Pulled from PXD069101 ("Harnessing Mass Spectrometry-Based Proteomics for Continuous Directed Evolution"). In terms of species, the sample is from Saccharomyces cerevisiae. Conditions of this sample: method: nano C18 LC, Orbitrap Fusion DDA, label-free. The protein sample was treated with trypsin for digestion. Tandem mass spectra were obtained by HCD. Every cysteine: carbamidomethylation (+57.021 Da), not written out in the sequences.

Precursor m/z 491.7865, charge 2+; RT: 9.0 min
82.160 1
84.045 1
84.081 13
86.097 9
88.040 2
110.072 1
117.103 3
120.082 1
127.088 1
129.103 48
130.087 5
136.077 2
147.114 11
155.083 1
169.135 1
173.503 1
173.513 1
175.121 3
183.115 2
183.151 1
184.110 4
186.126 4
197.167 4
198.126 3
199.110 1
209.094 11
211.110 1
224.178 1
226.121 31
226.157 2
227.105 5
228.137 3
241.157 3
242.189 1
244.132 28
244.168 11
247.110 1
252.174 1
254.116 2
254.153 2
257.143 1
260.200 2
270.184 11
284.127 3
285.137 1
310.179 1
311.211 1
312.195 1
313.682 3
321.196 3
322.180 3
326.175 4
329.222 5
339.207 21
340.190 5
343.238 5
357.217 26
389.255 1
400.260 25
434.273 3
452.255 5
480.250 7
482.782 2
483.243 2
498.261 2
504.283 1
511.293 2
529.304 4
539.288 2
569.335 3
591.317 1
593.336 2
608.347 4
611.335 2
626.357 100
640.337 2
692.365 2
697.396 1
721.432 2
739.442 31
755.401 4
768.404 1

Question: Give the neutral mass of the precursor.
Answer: Using (m/z − 1.00728) × 2, the mass is 981.558 Da.

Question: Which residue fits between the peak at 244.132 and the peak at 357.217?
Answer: Delta = 113.085; match: leucine or isoleucine (L/I) (residue mass 113.084).

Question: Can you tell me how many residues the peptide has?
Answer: A total of 9 residues.

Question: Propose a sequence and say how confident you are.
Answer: DKLPEGPVK
Posterior probability: 0.99

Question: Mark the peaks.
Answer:
y6: 626.36
y1-H2O: 129.10
b2-H2O: 226.12
y7: 739.44
b2: 244.13
b3: 357.22
y4: 400.26
b3-H2O: 339.21
Imm-K-NH3: 84.08
y1: 147.11
Imm-L/I: 86.10
internal PEGPV: 480.25
y1-NH3: 130.09
a3: 329.22
b2-NH3: 227.11
y3: 343.24
b3-NH3: 340.19
y5: 529.30
y6-H2O: 608.35
y6++: 313.68
y8++: 434.27
internal PEG: 284.13
y7-H2O: 721.43
b6: 640.34
internal GPV: 254.15
precursor-H2O++: 482.78
a1: 88.04
y5-H2O: 511.29
internal GP-CO: 127.09
Imm-E-H2O: 84.05
internal KL: 242.19
internal GP: 155.08

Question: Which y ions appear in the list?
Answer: y1, y3, y4, y5, y6, y7 and y8.

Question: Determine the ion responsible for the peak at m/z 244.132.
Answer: The peak at m/z 244.132 is b2: the first 2 residues (DK), charge 1+.

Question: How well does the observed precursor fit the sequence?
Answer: Against the calculated m/z of 491.7820, the error is +9.1 ppm.

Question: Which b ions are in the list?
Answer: b2, b3 and b6.